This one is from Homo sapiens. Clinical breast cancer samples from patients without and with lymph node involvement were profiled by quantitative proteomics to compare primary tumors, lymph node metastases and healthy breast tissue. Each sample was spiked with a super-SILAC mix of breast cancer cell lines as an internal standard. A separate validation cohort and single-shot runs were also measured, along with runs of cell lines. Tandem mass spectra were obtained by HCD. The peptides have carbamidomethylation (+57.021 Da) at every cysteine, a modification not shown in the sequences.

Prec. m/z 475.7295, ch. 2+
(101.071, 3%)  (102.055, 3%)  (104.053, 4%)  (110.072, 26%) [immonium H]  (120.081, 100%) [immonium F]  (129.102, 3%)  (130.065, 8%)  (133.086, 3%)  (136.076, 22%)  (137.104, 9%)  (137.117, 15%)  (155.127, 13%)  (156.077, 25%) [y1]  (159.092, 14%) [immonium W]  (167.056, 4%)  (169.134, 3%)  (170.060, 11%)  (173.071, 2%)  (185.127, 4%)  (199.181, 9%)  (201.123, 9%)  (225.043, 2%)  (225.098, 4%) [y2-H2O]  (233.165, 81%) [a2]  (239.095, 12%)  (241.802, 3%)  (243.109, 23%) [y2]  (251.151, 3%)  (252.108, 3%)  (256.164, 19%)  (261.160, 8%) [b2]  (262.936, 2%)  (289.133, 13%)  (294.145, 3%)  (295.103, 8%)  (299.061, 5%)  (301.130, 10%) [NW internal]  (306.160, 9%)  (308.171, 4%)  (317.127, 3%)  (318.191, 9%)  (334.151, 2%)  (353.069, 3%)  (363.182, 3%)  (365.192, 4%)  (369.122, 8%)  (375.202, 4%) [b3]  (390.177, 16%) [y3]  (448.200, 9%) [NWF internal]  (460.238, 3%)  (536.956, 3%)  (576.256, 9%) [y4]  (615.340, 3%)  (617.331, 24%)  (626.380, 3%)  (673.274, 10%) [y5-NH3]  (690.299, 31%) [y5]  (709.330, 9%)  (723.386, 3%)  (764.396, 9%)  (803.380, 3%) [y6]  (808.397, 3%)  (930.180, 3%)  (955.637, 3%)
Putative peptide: FINWFSH, probability 0.99
Modifications: none | Explained intensity: 55% | Bonds covered: 6 of 6 | From protein: Nuclear cap-binding protein subunit 1 (NCBP1, Q09161) | Residues: 413-419 | Precursor neutral mass: 949.444 Da | Stretches of unproven order: none